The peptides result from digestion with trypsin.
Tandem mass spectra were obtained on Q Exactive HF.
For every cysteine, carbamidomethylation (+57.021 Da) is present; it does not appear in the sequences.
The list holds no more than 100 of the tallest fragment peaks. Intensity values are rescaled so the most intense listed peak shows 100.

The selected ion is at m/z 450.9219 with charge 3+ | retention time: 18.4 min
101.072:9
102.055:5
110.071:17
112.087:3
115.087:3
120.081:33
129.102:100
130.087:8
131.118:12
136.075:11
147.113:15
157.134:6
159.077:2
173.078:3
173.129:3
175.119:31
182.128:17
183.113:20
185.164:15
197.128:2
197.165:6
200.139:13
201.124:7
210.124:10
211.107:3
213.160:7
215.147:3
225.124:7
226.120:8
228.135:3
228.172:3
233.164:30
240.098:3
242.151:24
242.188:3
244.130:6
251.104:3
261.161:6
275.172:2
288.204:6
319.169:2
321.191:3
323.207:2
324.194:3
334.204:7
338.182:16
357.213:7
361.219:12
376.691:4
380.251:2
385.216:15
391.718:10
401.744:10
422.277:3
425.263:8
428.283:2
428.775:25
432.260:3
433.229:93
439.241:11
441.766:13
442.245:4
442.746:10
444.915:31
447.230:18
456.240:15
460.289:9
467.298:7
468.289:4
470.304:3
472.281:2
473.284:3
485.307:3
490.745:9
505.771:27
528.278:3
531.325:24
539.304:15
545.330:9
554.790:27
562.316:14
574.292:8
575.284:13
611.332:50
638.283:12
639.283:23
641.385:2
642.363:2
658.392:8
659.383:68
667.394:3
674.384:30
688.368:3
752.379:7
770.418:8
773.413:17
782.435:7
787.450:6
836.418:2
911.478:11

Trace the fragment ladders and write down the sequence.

The precursor sits at m/z 450.9219 with charge 3+, so the neutral mass is 1349.744 Da.

y series, read from the C-terminus, beginning at water plus a proton (19.018):
y1 175.119: +156.101 = R
y2 288.204: +113.085 = L/I
y3 425.263: +137.059 = H
y4 539.304: +114.041 = N
y5 667.394: +128.090 = K
y6 782.435: +115.041 = D
y7 911.478: +129.043 = E
Gap from the last y ion to MH+: 439.27 = a gap (residues unknown)

That gives [gap 439.27]EDKNHLR; these steps do not settle the rest. Read L as L or I.

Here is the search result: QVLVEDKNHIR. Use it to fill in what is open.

439.27 = QVLV (calculated 439.279)
Peptide mass: 1349.742 Da (calculated).

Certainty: almost certain
Identified fragments:
101.072 → a1
102.055 → Imm-E
110.071 → Imm-H
112.087 → Imm-R-NH3
175.119 → y1
200.139 → a2
210.124 → b2-H2O
211.107 → b2-NH3
228.135 → b2
288.204 → y2
323.207 → b3-H2O
324.194 → b3-NH3
334.204 → y5++
391.718 → y6++
422.277 → b4-H2O
425.263 → y3
444.915 → parent-H2O+++
447.230 → y7-H2O++
456.240 → y7++
505.771 → y8++
539.304 → y4
562.316 → y9++
667.394 → y5
782.435 → y6
911.478 → y7